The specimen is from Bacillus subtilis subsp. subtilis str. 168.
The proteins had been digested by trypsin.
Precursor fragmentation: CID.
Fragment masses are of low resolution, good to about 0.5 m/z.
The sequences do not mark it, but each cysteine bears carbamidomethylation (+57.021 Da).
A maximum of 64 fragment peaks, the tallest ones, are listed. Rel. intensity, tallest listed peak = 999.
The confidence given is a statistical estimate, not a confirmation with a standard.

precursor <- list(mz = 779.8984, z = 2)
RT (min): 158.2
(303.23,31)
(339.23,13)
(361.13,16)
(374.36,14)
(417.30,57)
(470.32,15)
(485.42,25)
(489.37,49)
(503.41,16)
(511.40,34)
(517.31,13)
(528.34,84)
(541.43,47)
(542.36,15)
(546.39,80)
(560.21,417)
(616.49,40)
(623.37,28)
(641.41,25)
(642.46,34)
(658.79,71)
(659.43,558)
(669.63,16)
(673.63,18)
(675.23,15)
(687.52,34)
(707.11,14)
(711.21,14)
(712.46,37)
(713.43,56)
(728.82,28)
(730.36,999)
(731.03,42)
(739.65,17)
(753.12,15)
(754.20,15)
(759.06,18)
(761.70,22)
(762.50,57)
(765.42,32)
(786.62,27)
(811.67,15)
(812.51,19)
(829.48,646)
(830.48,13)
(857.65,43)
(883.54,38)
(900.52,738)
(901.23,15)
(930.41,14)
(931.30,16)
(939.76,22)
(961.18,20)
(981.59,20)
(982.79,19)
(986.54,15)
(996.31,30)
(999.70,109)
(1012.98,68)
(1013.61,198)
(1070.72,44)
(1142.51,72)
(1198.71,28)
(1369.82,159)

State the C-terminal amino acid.
Lysine [K].

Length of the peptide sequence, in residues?
The peptide has 14 residues.

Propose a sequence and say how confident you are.
1. [+43.0058]-GMEQAVNVAIENLK (85%)
2. GMEQAVNVAIENLK[+43.0058] (5%)
Too few site-determining ions to place the modification firmly.

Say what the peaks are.
374.36: y3
485.42: y4-H2O
489.37: b4
503.41: y4
560.21: b5
616.49: y5
641.41: b6-H2O
642.46: b6-NH3
659.43: b6
687.52: y6
730.36: y13 2+
786.62: y7
883.54: y8-NH3
900.52: y8
981.59: y9-H2O
999.70: y9
1070.72: y10
1198.71: y11